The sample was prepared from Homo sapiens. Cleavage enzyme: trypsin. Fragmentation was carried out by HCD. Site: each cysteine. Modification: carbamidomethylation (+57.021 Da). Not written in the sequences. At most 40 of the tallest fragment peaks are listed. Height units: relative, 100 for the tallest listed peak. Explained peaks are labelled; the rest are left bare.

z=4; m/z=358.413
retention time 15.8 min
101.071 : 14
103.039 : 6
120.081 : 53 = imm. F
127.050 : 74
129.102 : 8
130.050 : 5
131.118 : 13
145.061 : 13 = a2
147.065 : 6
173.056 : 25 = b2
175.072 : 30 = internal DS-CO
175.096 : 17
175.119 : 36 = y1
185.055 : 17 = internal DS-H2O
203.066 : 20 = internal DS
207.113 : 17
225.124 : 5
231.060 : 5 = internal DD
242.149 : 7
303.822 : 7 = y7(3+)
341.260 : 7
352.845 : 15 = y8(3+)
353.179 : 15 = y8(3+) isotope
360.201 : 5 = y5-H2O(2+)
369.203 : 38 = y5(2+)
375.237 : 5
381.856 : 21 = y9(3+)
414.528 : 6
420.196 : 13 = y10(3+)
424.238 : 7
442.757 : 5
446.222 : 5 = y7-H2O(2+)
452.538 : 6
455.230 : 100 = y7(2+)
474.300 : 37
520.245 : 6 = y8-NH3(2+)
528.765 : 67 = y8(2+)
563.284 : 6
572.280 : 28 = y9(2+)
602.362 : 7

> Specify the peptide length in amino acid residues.
It has 12 residues.

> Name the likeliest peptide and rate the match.
1. GDDSFGDKYRDR: 99%